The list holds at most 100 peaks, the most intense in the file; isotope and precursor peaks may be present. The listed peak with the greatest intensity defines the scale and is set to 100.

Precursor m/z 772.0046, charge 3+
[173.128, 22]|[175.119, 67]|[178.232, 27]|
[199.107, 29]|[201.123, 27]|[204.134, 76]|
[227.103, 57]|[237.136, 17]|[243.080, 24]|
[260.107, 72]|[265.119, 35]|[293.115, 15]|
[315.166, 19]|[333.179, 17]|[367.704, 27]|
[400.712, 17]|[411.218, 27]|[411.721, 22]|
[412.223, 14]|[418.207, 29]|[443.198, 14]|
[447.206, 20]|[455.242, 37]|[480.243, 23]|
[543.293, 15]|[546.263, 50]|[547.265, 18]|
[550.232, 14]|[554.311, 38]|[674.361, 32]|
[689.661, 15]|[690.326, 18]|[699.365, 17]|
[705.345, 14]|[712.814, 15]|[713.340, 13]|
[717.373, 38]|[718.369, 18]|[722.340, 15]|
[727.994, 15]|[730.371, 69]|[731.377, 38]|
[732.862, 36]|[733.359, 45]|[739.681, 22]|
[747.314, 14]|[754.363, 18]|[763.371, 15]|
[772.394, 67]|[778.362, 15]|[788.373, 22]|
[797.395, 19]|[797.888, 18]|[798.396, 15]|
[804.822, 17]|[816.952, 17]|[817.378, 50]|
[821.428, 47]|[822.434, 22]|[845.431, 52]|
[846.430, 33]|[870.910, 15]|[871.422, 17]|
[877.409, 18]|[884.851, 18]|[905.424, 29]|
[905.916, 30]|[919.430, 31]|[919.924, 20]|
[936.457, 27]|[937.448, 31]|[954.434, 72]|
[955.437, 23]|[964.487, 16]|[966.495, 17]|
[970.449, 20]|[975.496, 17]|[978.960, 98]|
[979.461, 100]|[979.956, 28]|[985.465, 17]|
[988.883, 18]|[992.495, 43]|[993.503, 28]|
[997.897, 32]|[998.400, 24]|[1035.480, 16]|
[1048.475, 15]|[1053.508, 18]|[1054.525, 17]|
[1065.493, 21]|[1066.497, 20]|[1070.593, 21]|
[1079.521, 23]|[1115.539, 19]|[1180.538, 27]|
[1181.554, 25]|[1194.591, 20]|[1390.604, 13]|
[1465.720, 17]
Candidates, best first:
1. MQFS[Phospho]FEGPEKVHSSYFEGK, very high, 99%
Calculated mass: 2312.9813 Da; Matched intensity: 29%; Bonds covered: 10 of 18; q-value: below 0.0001; Source protein: IQ motif and SEC7 domain-containing protein 1 (Iqsec1, Q8R0S2); Location: 176-194; Organism: Mus musculus; Observed mass: 2312.992 Da; Residues whose order the peaks leave open: M1-Q2, F3-S4, G7-K10, S13-Y15, G18-K19
Labelled peaks: 979.461 -> y17-98(2+) iso1; 978.960 -> y17-98(2+); 204.134 -> y2; 260.107 -> b2; 954.434 -> y8; 817.378 -> y7; 733.359 -> y13(2+) iso1; 732.862 -> y13(2+); 905.424 -> y16-98(2+); 979.956 -> y17-98(2+) iso2; 243.080 -> b2-17; 480.243 -> y4; 955.437 -> y8 iso1; 788.373 -> y14-18(2+); 315.166 -> y3-18; 797.395 -> y14(2+); 1053.508 -> y9; 333.179 -> y3; 1035.480 -> y9-18; 870.910 -> y15(2+); 412.223 -> int. GPEK

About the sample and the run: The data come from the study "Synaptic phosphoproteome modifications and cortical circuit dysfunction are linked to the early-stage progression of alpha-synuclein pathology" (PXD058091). The material is from Mus musculus. Sample details: strain: C57; material: sensorimotor cortex homogenate; treatment: monomeric alpha-synuclein (control); time: 3 months post-injection; extract: phosphopeptide enrichment (PolyMAC). The protease here was trypsin. Run on Orbitrap Fusion Lumos, fragmented with HCD.